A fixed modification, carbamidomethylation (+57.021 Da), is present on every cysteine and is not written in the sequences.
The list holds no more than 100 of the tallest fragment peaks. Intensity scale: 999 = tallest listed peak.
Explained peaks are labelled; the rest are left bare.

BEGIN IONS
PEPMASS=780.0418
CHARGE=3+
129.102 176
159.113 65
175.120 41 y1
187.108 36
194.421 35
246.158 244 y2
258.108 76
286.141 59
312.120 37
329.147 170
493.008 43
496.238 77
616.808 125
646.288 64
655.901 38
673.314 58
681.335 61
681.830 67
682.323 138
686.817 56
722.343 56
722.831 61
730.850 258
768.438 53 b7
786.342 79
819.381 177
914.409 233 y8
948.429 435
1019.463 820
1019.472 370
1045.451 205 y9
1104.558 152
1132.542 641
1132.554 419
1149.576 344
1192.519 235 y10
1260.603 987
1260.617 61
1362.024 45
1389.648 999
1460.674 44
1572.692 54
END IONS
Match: KLVNAQNPGSHFMSTSMFDAR (0.90)
Modifications: none | Formula: C100H156N30O31S2 | Mass error: +1.8 ppm | Matched intensity: 12%

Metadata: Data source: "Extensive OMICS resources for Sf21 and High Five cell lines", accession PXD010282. Organisms in this study: Spodoptera frugiperda and Trichoplusia ni. Experimental condition: strain: High Five; material: cells; extract: tryptic peptides, high pH reversed-phase prefractionated; method: MaxQuant Andromeda peak list, HCD FTMS. Protein digestion was performed with trypsin. The peak lists were processed by MaxQuant, which moves fragments of known charge to their 1+ m/z.